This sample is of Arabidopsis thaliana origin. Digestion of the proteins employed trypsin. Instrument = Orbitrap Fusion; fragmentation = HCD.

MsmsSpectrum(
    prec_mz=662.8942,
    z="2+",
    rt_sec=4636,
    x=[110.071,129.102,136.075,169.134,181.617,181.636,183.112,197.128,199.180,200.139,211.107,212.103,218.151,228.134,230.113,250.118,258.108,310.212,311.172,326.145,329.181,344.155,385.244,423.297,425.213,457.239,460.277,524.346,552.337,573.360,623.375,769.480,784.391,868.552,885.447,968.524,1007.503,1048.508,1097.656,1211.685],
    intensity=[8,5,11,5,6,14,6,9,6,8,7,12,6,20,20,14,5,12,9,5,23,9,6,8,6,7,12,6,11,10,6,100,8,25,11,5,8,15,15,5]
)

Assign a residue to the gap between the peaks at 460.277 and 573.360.
Peak-to-peak difference 113.083; matches leucine or isoleucine (L/I), residue mass 113.084.

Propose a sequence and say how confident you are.
INTQVPVILEAK - 99%

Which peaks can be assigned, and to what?
129.102,y1-H2O
169.134,VP-CO internal
197.128,VP internal
200.139,a2
211.107,b2-NH3
212.103,TQ-H2O internal
218.151,y2
228.134,b2
230.113,TQ internal
310.212,PVI internal
311.172,b3-H2O
326.145,NTQ-H2O internal
329.181,b3
344.155,NTQ internal
385.244,y7^2
423.297,PVIL internal
457.239,b4
460.277,y4
552.337,PVILE internal
573.360,y5
623.375,PVILEA internal
769.480,y7
868.552,y8
1097.656,y10

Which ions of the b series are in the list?
b2, b3 and b4.

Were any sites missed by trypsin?
Count: 0.

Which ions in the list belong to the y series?
y2, y4, y5, y7, y8 and y10.